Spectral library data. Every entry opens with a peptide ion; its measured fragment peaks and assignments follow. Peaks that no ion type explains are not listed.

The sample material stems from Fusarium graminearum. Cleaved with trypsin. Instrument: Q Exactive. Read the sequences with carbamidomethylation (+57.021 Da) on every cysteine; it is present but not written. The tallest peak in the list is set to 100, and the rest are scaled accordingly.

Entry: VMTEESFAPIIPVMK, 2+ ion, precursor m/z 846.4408
474.276/100(y4) 797.499/46(y7) 203.122/23(a2) 278.154/20(y2) 868.539/19(y8) 1102.636/15(y10)
231.117/14(b2) 231.097/12(internal TE) 197.129/10(internal PV) 360.141/10(internal TEE) 211.144/10(internal PI) 1015.597/10(y9)
1231.672/9(y11) 587.361/8(y5) 324.228/8(internal PII) 332.165/8(b3) 203.103/8(internal TE-CO) 120.081/7(immonium F)
183.150/7(internal PI-CO) 328.169/6(internal PVM) 233.096/6(internal MT) 129.102/6(y1-H2O) 1461.768/6(y13) 344.129/5(internal MTE-H2O)
213.088/5(internal TE-H2O) 169.134/4(internal PV-CO) 491.184/4(internal MTEE) 377.221/4(y3) 147.113/4(y1) 651.394/4(internal PIIPVM)
314.153/4(b3-H2O) 443.198/3(b4-H2O) 362.139/3(internal MTE) 456.263/3(y4-H2O) 520.350/3(internal PIIPV) 282.181/3(internal API)
310.213/3(internal IPV) 395.267/3(internal APII) 215.086/2(internal MT-H2O)
Certainty: secure

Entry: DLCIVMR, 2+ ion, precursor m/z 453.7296
201.124/100(a2) 678.345/48(y5) 405.229/37(y3) 133.043/37(immonium C(cam)) 518.314/37(y4) 86.097/35(immonium L/I)
175.120/24(y1) 246.127/21(internal LC-CO) 306.160/12(y2) 274.123/11(internal LC) 229.120/10(b2) 88.040/10(a1)
72.082/9(immonium V) 289.133/7(y2-NH3) 389.150/6(b3) 373.191/6(internal CIV) 388.203/5(y3-NH3) 339.676/4(y5^2)
213.160/3(internal IV) 203.122/3(internal VM-CO) 158.092/2(y1-NH3) 185.165/2(internal IV-CO) 231.117/2(internal VM) 661.321/2(y5-NH3)
112.088/2(immonium R-NH3) 104.054/2(immonium M) 211.108/1(b2-H2O)
Certainty: secure

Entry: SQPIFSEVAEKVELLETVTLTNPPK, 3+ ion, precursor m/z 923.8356
341.219/100(y3) 216.099/52(b2) 1099.601/44(y10) 770.441/42(y7) 970.562/30(y9) 869.511/25(y8)
1173.144/22(y21^2 M+1) 1277.714/22(y23^2) 211.145/20(internal PI) 669.394/20(y6) 1212.688/20(y11) 673.360/19(internal PIFSEV)
1455.818/19(y13 M+1) 556.307/18(y5) 455.264/16(y4) 1454.802/15(y13) 358.212/14(internal PIF) 1553.886/13(y14)
244.167/12(y2) 1172.638/12(y21^2) 574.289/11(internal PIFSE) 438.237/9(y4-NH3) 1325.778/7(y12) 1269.194/7(y23-NH3^2)
199.072/7(b2-NH3) 1099.106/6(y20^2) 313.151/6(b3) 1163.632/6(y21-H2O^2) 991.062/5(y18^2) 539.288/5(y5-NH3)
1682.001/5(y15) 408.226/4(b4-H2O) 463.217/4(internal FSEV) 841.482/4(y15^2)
Certainty: secure

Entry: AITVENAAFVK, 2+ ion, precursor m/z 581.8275
157.134/100(a2) 86.097/62(immonium L/I) 173.129/52(internal TV-CO) 778.412/50(y7) 978.530/44(y9) 185.129/39(b2)
268.167/19(y5^2) 129.103/18(y1-H2O) 877.479/18(y8) 201.124/17(internal TV) 649.370/15(y6) 393.250/14(y3)
286.177/13(b3) 147.113/12(y1) 464.288/10(y4) 246.182/7(y2) 120.081/6(immonium F) 535.326/6(y5)
760.397/6(y7-H2O) 84.081/6(immonium K-NH3) 130.087/6(y1-NH3) 386.169/5(internal ENAA) 257.125/5(internal NAA) 315.130/4(internal ENA)
367.235/4(b4-H2O) 84.045/4(immonium E-H2O) 404.194/4(internal NAAF) 183.113/3(internal TV-H2O) 297.119/3(internal ENA-H2O) 244.094/3(internal EN)
761.391/3(y7-NH3) 215.140/3(internal IT) 330.167/2(internal TVE) 960.525/2(y9-H2O) 290.151/2(internal AAF) 186.089/2(internal NA)
229.119/2(internal VE) 102.056/2(immonium E)
Certainty: secure